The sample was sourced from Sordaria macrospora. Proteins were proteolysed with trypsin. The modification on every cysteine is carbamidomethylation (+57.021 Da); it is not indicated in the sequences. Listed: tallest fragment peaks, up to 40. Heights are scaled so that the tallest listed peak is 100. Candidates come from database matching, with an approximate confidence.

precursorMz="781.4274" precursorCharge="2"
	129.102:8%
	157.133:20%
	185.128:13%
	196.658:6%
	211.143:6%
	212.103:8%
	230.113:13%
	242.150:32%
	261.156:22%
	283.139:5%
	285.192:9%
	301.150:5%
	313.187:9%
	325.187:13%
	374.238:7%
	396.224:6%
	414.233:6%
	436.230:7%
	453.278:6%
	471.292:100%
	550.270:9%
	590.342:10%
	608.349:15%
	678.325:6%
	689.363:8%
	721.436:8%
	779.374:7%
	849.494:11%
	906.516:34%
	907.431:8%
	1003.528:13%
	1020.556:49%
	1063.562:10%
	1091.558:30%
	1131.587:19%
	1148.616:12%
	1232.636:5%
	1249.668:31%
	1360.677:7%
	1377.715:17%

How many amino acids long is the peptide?
It contains 16 residues.

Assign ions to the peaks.
y(2) 261.156
y(3) 374.238
y(4) 471.292
y(5) 608.349
y(6) 721.436
y(8) 849.494
y(9) 906.516
y(10) 1020.556
y(11) 1148.616
y(12) 1249.668
y(14) 1377.715
y(14)++ 689.363
b(2) 185.128
b(3) 242.150
b(4) 313.187
b(5) 414.233
b(12) 1091.558
y(1)-H2O 129.102
y(4)-H2O 453.278
y(10)-NH3 1003.528
y(11)-NH3 1131.587
y(12)-NH3 1232.636
b(5)-H2O 396.224
a(2) 157.133
a(4) 285.192
a(12) 1063.562
internal-PL 211.143
internal-TQ-H2O 212.103
internal-TQ 230.113
internal-ATQ-H2O 283.139
internal-ATQ 301.150
internal-PLN 325.187

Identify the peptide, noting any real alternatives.
ALGATQNGGALHPLNK
Probability: 99%